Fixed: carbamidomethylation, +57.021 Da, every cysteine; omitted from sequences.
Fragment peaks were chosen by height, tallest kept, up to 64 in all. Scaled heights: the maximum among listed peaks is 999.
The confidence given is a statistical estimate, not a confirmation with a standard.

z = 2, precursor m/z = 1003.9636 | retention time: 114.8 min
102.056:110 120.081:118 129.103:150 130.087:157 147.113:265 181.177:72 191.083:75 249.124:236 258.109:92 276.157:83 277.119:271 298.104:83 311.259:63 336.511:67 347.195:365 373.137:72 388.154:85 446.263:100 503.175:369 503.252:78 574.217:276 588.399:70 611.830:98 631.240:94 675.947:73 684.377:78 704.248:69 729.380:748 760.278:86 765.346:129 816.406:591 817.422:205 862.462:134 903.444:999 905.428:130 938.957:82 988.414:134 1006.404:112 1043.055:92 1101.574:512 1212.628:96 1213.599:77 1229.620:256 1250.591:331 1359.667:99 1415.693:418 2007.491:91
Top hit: EFQ[Deamidated]DAGEQVVSSPADVAEK
Posterior probability: 0.99
Modified residues: deamidation on Q3
Precursor mass error: +0.5 ppm
Protein: 3-hydroxyisobutyrate dehydrogenase, mitochondrial (HIBADH, P31937)
Position in protein: 77-95
Precursor neutral mass: 2005.913 Da
Residues the ladder does not order: E1-F2, Q3-A5, G6-E7, P13-D15
Peak assignments:
* 903.44 = y9
* 729.38 = y7
* 816.41 = y8
* 1101.57 = y11
* 1415.69 = y14
* 503.18 = b4-H2O
* 347.20 = y3
* 574.22 = b5-H2O
* 277.12 = b2
* 147.11 = y1
* 1229.62 = y12
* 249.12 = a2
* 130.09 = y1-NH3
* 129.10 = y1-H2O
* 120.08 = imm. F
* 102.06 = a1
* 446.26 = y4
* 1212.63 = y12-NH3
* 631.24 = b6-H2O
* 258.11 = int EQ
* 760.28 = b7-H2O
* 388.15 = b3-H2O
* 276.16 = y2
* 373.14 = int Q[Deamidated]DAG

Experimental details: Sample from Homo sapiens. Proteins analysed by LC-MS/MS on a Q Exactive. Conditions of this sample: method: Q Exactive, LC-MS/MS. Protease for the digest: trypsin. Fragmentation type: HCD.